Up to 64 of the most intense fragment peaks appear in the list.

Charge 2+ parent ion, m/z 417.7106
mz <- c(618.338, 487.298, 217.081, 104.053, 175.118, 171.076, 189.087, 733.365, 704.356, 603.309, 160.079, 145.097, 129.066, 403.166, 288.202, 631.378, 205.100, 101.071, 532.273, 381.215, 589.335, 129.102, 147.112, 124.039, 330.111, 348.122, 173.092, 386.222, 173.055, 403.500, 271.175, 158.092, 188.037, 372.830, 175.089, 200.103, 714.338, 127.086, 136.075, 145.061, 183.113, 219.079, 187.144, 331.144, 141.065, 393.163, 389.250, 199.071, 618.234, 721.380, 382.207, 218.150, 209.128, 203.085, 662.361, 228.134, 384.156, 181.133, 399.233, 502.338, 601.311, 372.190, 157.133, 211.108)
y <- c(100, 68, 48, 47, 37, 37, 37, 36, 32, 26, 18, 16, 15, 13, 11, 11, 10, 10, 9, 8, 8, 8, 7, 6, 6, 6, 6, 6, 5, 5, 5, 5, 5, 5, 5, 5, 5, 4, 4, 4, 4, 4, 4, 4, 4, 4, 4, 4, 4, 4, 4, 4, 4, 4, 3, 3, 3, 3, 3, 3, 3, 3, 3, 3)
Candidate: TDMAQIR
Reliability: 99%
Monoisotopic mass: 833.4065 Da; Backbone bonds with an ion: 5 of 6; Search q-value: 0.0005; Order not shown by the fragments: A4-Q5
Assigned peaks: y1 (175.12); y2 (288.20); y4 (487.30); y5 (618.34); y6 (733.37); b2 (217.08); b3 (348.12); y1-NH3 (158.09); y2-NH3 (271.18); y3-NH3 (399.23); y5-NH3 (601.31); b2-H2O (199.07); b3-H2O (330.11); a2 (189.09); int. MA-CO (175.09); int. AQ (200.10); int. MA (203.09); int. MAQ (331.14); Q immonium (101.07); M immonium (104.05)

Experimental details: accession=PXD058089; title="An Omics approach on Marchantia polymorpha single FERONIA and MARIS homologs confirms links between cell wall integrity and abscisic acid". The sample was taken from Marchantia polymorpha. Experimental condition: run type: fraction series; material: thallus with rhizoids; pooled conditions: Tak-1, Tak-2, Mpfer-1, Mpmri-1; extract: strong cation exchange fractionation; fraction: SCX fraction 5. The proteins had been digested by trypsin. The peptide ions were fragmented by HCD; the mass spectrometer was Q Exactive Plus.